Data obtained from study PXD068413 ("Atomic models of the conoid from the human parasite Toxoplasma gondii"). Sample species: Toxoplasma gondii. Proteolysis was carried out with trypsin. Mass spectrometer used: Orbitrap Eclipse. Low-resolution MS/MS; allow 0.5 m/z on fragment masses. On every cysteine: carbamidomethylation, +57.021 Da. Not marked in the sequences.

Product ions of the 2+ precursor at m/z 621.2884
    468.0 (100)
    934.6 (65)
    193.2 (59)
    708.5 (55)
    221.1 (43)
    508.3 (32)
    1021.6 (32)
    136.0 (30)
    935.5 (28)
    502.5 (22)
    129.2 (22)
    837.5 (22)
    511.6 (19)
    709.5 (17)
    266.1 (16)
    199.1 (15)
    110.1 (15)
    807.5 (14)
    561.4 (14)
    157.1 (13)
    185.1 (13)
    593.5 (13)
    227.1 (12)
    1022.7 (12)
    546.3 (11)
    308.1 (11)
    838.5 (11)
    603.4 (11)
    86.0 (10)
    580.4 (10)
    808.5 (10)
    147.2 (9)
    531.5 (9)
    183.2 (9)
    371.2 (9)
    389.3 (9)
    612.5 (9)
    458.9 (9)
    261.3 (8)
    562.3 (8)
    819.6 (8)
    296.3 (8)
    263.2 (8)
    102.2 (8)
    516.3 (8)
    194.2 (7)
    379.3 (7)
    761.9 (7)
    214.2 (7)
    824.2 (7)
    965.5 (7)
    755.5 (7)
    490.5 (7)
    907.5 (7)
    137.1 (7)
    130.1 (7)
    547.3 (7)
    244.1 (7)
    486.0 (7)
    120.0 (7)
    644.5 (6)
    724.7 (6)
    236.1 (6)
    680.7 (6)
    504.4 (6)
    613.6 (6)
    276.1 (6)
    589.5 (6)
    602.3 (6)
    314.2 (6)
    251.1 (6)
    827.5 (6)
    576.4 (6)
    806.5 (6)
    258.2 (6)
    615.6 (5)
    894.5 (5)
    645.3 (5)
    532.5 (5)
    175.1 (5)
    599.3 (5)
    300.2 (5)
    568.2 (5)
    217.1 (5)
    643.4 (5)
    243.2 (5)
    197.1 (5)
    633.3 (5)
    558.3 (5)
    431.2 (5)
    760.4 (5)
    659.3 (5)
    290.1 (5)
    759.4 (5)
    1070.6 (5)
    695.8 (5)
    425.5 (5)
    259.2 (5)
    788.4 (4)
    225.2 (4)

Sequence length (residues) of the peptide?
Residue count: 11.

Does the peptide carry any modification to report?
Modifications to report: none.

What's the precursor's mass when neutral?
1240.562 Da, found by subtracting 1.00728 from the m/z and multiplying the difference by 2.

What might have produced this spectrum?
GYSPEFGDLEK
Chance of being right: 0.99

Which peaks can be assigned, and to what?
- 147.2: y1
- 389.3: y3
- 504.4: y4
- 561.4: y5
- 708.5: y6
- 837.5: y7
- 934.6: y8
- 468.0: y8^2
- 1021.6: y9
- 511.6: y9^2
- 221.1: b2
- 308.1: b3
- 129.2: y1-H2O
- 371.2: y3-H2O
- 502.5: y9-H2O^2
- 290.1: b3-H2O
- 516.3: b5-H2O
- 193.2: a2
- 612.5: precursor-H2O^2
- 86.0: imm L/I
- 136.0: imm Y
- 709.5: y6 13C
- 838.5: y7 13C
- 935.5: y8 13C
- 1022.7: y9 13C

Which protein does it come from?
Myosin heavy chain, putative (TGME49_208370, S8FC47), residues 1041 to 1051.

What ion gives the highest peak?
Assignment for m/z 468.0: y8^2, i.e. the last 8 residues (PEFGDLEK), charge 2+.

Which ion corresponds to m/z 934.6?
The peak at m/z 934.6 is the ion y8, which here means the last 8 residues (PEFGDLEK), charge 1+.